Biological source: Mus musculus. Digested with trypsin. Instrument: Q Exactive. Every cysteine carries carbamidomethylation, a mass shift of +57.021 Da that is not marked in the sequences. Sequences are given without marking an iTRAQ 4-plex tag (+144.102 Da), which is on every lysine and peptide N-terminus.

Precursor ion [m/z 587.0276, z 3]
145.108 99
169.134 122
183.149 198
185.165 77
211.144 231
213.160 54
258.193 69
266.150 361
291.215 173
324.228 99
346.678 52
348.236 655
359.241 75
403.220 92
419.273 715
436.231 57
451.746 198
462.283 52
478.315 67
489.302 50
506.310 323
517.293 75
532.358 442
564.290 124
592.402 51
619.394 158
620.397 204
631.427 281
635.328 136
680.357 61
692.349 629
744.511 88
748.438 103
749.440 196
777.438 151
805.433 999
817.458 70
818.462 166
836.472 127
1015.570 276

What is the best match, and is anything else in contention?
  YQQAGLPLIVLAGK (prob. 0.99)

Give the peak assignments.
  291.215 y1
  348.236 y2
  419.273 y3
  532.358 y4
  631.427 y5
  744.511 y6
  436.231 b2
  564.290 b3
  635.328 b4
  692.349 b5
  805.433 b6
  1015.570 b8
  777.438 a6
  183.149 int. LP-CO
  185.165 int. IV-CO
  211.144 int. LP
  213.160 int. IV
  324.228 int. LPL
  145.108 intact tag

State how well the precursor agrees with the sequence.
Expected m/z 587.0289; deviation -2.1 ppm.

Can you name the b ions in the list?
b2, b3, b4, b5, b6 and b8.

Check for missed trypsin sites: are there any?
No, none.

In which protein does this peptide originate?
Cytoplasmic aconitate hydratase (Aco1, P28271), residues 759 to 772.